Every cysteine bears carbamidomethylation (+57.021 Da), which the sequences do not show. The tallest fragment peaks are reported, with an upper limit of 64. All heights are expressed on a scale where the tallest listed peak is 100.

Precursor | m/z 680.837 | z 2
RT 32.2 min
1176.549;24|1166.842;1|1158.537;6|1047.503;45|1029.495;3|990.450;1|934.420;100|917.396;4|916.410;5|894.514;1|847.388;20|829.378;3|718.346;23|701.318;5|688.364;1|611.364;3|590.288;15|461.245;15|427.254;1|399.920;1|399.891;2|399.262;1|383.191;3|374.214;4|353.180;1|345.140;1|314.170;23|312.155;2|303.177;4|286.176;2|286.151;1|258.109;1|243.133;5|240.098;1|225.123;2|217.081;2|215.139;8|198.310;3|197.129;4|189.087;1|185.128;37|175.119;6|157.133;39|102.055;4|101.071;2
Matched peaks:
934.420: y8
1047.503: y9
157.133: a2
185.128: b2
1176.549: y10
314.170: b3
718.346: y6
847.388: y7
590.288: y5
461.245: y4
215.139: int. LE-CO
1158.537: y10-H2O
175.119: y1
916.410: y8-H2O
243.133: int. LE
701.318: y6-NH3
917.396: y8-NH3
303.177: y2
374.214: y3
102.055: imm E
1029.495: y9-H2O
829.378: y7-H2O
225.123: int. LE-H2O
101.071: imm Q
286.176: a3
217.081: int. SE
427.254: b4
345.140: int. SEQ
189.087: int. SE-CO
399.262: a4
286.151: y2-NH3
240.098: int. EQ-H2O
258.109: int. EQ
Leading candidate: ALEISEQESAQR
Posterior probability: 99%
Close rivals: n/a
Formula: C55H93N17O23; Calculated monoisotopic mass: 1359.6630 Da; Backbone bonds with an ion: 10 of 11; Stretches of unproven order: A1-L2

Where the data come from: organism=Schistosoma mansoni. The protein sample was treated with trypsin for digestion. The instrument in this experiment was Q Exactive HF.